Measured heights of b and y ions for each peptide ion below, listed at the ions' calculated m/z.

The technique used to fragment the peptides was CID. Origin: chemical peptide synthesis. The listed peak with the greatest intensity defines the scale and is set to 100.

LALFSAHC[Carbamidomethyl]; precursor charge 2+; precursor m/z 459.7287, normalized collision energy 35
	179.048 <3> (y1)
	185.128 <33> (b2)
	298.213 <20> (b3)
	311.126 <1> (y5(2+))
	316.107 <7> (y2)
	367.668 <33> (y6(2+))
	370.708 <1> (b7(2+))
	387.145 <10> (y3)
	403.187 <18> (y7(2+))
	445.281 <16> (b4)
	474.177 <38> (y4)
	532.313 <4> (b5)
	603.350 <4> (b6)
	621.245 <69> (y5)
	734.329 <100> (y6)
	740.409 <6> (b7)
	805.366 <11> (y7)

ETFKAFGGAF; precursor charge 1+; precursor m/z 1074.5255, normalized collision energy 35
	351.166 <1> (y4)
	378.166 <4> (b3)
	498.235 <3> (y5)
	506.261 <15> (b4)
	569.272 <7> (y6)
	577.298 <35> (b5)
	697.367 <33> (y7)
	724.366 <53> (b6)
	781.388 <17> (b7)
	838.409 <18> (b8)
	844.435 <28> (y8)
	909.446 <100> (b9)
	945.483 <10> (y9)

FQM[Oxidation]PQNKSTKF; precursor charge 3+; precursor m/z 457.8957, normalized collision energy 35
	166.086 <6> (y1)
	198.118 <1> (y3(2+))
	241.634 <1> (y4(2+))
	276.134 <36> (b2)
	294.181 <2> (y2)
	305.682 <1> (y5(2+))
	362.703 <3> (y6(2+))
	395.229 <1> (y3)
	423.170 <12> (b3)
	426.732 <2> (y7(2+))
	445.713 <1> (b7(2+))
	475.259 <47> (y8(2+))
	482.261 <6> (y4)
	489.229 <1> (b8(2+))
	520.222 <1> (b4)
	539.753 <9> (b9(2+))
	548.776 <100> (y9(2+))
	603.800 <8> (b10(2+))
	610.356 <1> (y5)
	612.806 <18> (y10(2+))
	648.281 <2> (b5)
	724.399 <2> (y6)
	762.324 <1> (b6)
	852.457 <1> (y7)
	890.419 <1> (b7)
	949.510 <1> (y8)
	977.451 <1> (b8)
	1078.499 <2> (b9)

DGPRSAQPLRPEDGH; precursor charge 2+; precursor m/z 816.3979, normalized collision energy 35
	328.125 <1> (y3)
	405.199 <1> (b8(2+))
	412.206 <1> (y7(2+))
	426.210 <1> (b4)
	513.242 <1> (b5)
	539.791 <1> (b10(2+))
	554.221 <1> (y5)
	584.279 <1> (b6)
	588.318 <1> (b11(2+))
	603.797 <1> (y11(2+))
	652.839 <23> (b12(2+))
	681.847 <1> (y12(2+))
	710.322 <24> (y6)
	710.352 <24> (b13(2+))
	712.337 <1> (b7)
	730.374 <1> (y13(2+))
	738.863 <1> (b14(2+))
	758.884 <100> (y14(2+))
	809.390 <1> (b8)
	823.406 <1> (y7)
	920.458 <1> (y8)
	922.474 <1> (b9)
	1048.517 <1> (y9)
	1078.575 <1> (b10)
	1119.554 <1> (y10)
	1206.586 <1> (y11)
	1304.671 <1> (b12)
	1362.687 <1> (y12)
	1419.698 <1> (b13)
	1459.740 <1> (y13)
	1476.719 <1> (b14)

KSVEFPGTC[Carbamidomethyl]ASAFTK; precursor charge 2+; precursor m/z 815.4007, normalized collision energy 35
	248.160 <1> (y2)
	315.203 <1> (b3)
	373.198 <1> (b7(2+))
	395.229 <3> (y3)
	423.721 <1> (b8(2+))
	443.210 <1> (y8(2+))
	444.245 <5> (b4)
	466.266 <2> (y4)
	471.721 <1> (y9(2+))
	520.247 <3> (y10(2+))
	539.255 <1> (b10(2+))
	553.298 <4> (y5)
	582.771 <1> (b11(2+))
	591.314 <23> (b5)
	593.782 <2> (y11(2+))
	618.290 <1> (b12(2+))
	624.335 <4> (y6)
	658.303 <1> (y12(2+))
	688.366 <2> (b6)
	691.824 <1> (b13(2+))
	742.348 <5> (b14(2+))
	745.388 <2> (b7)
	751.353 <3> (y14(2+))
	784.366 <10> (y7)
	846.436 <3> (b8)
	885.413 <3> (y8)
	942.435 <7> (y9)
	1006.466 <1> (b9)
	1039.488 <100> (y10)
	1077.503 <3> (b10)
	1164.535 <2> (b11)
	1186.556 <25> (y11)
	1235.573 <5> (b12)
	1315.599 <9> (y12)
	1382.641 <7> (b13)
	1414.667 <5> (y13)
	1483.689 <5> (b14)
	1501.699 <11> (y14)

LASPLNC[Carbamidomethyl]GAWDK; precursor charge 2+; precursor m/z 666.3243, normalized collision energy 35
	262.140 <4> (y2)
	272.160 <11> (b3)
	368.658 <1> (y6(2+))
	369.213 <3> (b4)
	448.219 <9> (y3)
	482.221 <7> (y8(2+))
	482.297 <7> (b5)
	519.256 <7> (y4)
	530.748 <78> (y9(2+))
	574.264 <100> (y10(2+))
	576.278 <10> (y5)
	596.340 <5> (b6)
	609.782 <10> (y11(2+))
	736.308 <14> (y6)
	756.371 <3> (b7)
	813.392 <7> (b8)
	850.351 <18> (y7)
	884.429 <6> (b9)
	963.435 <4> (y8)
	1060.488 <36> (y9)
	1070.509 <7> (b10)
	1147.520 <16> (y10)
	1185.536 <8> (b11)
	1218.557 <2> (y11)

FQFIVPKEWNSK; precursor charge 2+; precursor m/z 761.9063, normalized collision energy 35
	234.145 <1> (y2)
	276.134 <19> (b2)
	348.188 <1> (y3)
	396.206 <1> (y6(2+))
	423.203 <21> (b3)
	444.732 <2> (y7(2+))
	494.267 <4> (y8(2+))
	495.276 <1> (b8(2+))
	534.267 <7> (y4)
	536.287 <13> (b4)
	550.809 <2> (y9(2+))
	588.316 <1> (b9(2+))
	624.343 <34> (y10(2+))
	635.355 <14> (b5)
	645.338 <2> (b10(2+))
	663.310 <4> (y5)
	688.372 <7> (y11(2+))
	688.854 <7> (b11(2+))
	732.408 <3> (b6)
	791.405 <3> (y6)
	860.503 <1> (b7)
	888.457 <100> (y7)
	987.526 <37> (y8)
	989.545 <10> (b8)
	1100.610 <17> (y9)
	1175.625 <1> (b9)
	1247.678 <24> (y10)
	1289.668 <2> (b10)
	1375.737 <1> (y11)
	1376.700 <2> (b11)

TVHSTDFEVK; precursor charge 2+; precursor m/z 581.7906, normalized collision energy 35
	201.123 <1> (b2)
	246.181 <7> (y2)
	319.163 <1> (y5(2+))
	321.148 <1> (b6(2+))
	338.182 <6> (b3)
	375.224 <1> (y3)
	394.682 <1> (b7(2+))
	425.214 <2> (b4)
	459.204 <1> (b8(2+))
	481.733 <100> (y8(2+))
	508.738 <1> (b9(2+))
	522.292 <8> (y4)
	526.262 <1> (b5)
	531.267 <3> (y9(2+))
	637.319 <1> (y5)
	641.289 <5> (b6)
	738.367 <4> (y6)
	788.357 <1> (b7)
	825.399 <19> (y7)
	917.400 <10> (b8)
	962.458 <8> (y8)
	1016.468 <3> (b9)

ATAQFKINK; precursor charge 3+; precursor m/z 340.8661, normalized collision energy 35
	131.081 <1> (y2(2+))
	147.113 <1> (y1)
	173.092 <9> (b2)
	187.624 <1> (y3(2+))
	244.129 <1> (b3)
	251.671 <1> (y4(2+))
	261.156 <1> (y2)
	324.179 <1> (b6(2+))
	325.205 <1> (y5(2+))
	372.188 <1> (b4)
	374.240 <1> (y3)
	380.721 <1> (b7(2+))
	389.235 <1> (y6(2+))
	424.753 <100> (y7(2+))
	437.743 <1> (b8(2+))
	475.277 <34> (y8(2+))
	502.335 <1> (y4)
	519.256 <1> (b5)
	647.351 <1> (b6)
	649.403 <1> (y5)
	760.435 <1> (b7)
	777.462 <1> (y6)

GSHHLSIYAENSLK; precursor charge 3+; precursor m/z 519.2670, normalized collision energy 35
	147.113 <1> (y1)
	174.118 <1> (y3(2+))
	210.093 <1> (b4(2+))
	231.140 <1> (y4(2+))
	260.197 <1> (y2)
	266.635 <3> (b5(2+))
	282.120 <1> (b3)
	295.661 <1> (y5(2+))
	310.151 <14> (b6(2+))
	331.179 <8> (y6(2+))
	347.229 <2> (y3)
	366.693 <55> (b7(2+))
	412.711 <70> (y7(2+))
	419.179 <4> (b4)
	448.225 <100> (b8(2+))
	461.272 <15> (y4)
	469.253 <10> (y8(2+))
	483.743 <62> (b9(2+))
	512.769 <1> (y9(2+))
	532.263 <7> (b5)
	548.265 <9> (b10(2+))
	569.311 <3> (y10(2+))
	590.314 <50> (y5)
	605.286 <3> (b11(2+))
	619.295 <19> (b6)
	637.841 <3> (y11(2+))
	648.802 <4> (b12(2+))
	661.352 <99> (y6)
	705.344 <9> (b13(2+))
	706.370 <8> (y12(2+))
	732.379 <34> (b7)
	749.886 <1> (y13(2+))
	824.415 <70> (y7)
	895.442 <6> (b8)
	937.499 <8> (y8)
	966.479 <1> (b9)
	1024.531 <2> (y9)
	1095.522 <1> (b10)
	1137.615 <1> (y10)
	1296.597 <1> (b12)

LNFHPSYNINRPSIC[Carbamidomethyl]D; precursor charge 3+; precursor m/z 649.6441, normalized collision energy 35
	228.134 <1> (b2)
	294.075 <11> (y2)
	305.161 <1> (b5(2+))
	374.176 <1> (y6(2+))
	375.203 <1> (b3)
	407.159 <1> (y3)
	430.208 <1> (b7(2+))
	431.198 <1> (y7(2+))
	487.230 <6> (b8(2+))
	487.740 <6> (y8(2+))
	494.192 <1> (y4)
	512.262 <2> (b4)
	543.772 <11> (b9(2+))
	544.761 <5> (y9(2+))
	591.244 <17> (y5)
	600.793 <4> (b10(2+))
	609.314 <1> (b5)
	626.293 <1> (y10(2+))
	669.809 <1> (y11(2+))
	678.844 <44> (b11(2+))
	696.346 <1> (b6)
	718.335 <3> (y12(2+))
	727.370 <1> (b12(2+))
	747.345 <3> (y6)
	770.886 <4> (b13(2+))
	827.428 <100> (b14(2+))
	859.410 <1> (b7)
	860.399 <5> (y14(2+))
	861.388 <15> (y7)
	917.420 <1> (y15(2+))
	973.453 <5> (b8)
	974.472 <3> (y8)
	1086.537 <1> (b9)
	1088.515 <1> (y9)
	1200.580 <1> (b10)
	1356.681 <1> (b11)

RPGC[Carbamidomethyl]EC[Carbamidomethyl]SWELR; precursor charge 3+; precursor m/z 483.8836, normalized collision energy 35
	156.095 <2> (b3(2+))
	175.119 <14> (y1)
	209.126 <2> (y3(2+))
	236.110 <1> (b4(2+))
	254.161 <43> (b2)
	288.203 <27> (y2)
	300.632 <12> (b5(2+))
	302.166 <31> (y4(2+))
	311.183 <5> (b3)
	345.682 <22> (y5(2+))
	380.647 <88> (b6(2+))
	417.246 <100> (y3)
	424.163 <95> (b7(2+))
	425.697 <35> (y6(2+))
	471.213 <38> (b4)
	490.219 <3> (y7(2+))
	517.203 <65> (b8(2+))
	570.234 <7> (y8(2+))
	581.724 <38> (b9(2+))
	598.745 <30> (y9(2+))
	600.256 <27> (b5)
	603.325 <85> (y4)
	638.266 <33> (b10(2+))
	647.271 <5> (y10(2+))
	690.357 <83> (y5)
	760.286 <9> (b6)
	847.319 <12> (b7)
	850.388 <10> (y6)
	979.430 <1> (y7)
	1033.398 <1> (b8)
	1162.440 <1> (b9)

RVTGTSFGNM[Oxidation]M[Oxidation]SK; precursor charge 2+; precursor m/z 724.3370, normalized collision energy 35
	234.145 <25> (y2)
	256.177 <14> (b2)
	357.224 <24> (b3)
	381.180 <29> (y3)
	403.711 <2> (b8(2+))
	414.246 <13> (b4)
	423.678 <4> (y7(2+))
	460.733 <2> (b9(2+))
	467.194 <6> (y8(2+))
	515.294 <54> (b5)
	528.216 <17> (y4)
	534.251 <47> (b10(2+))
	546.228 <4> (y10(2+))
	602.326 <79> (b6)
	607.768 <15> (b11(2+))
	642.259 <53> (y5)
	646.286 <13> (y12(2+))
	651.284 <61> (b12(2+))
	699.280 <63> (y6)
	749.394 <100> (b7)
	806.416 <72> (b8)
	846.348 <38> (y7)
	920.458 <75> (b9)
	933.380 <26> (y8)
	1034.428 <9> (y9)
	1067.494 <50> (b10)
	1091.450 <15> (y10)
	1192.497 <20> (y11)
	1214.529 <50> (b11)
	1291.566 <14> (y12)
	1301.561 <40> (b12)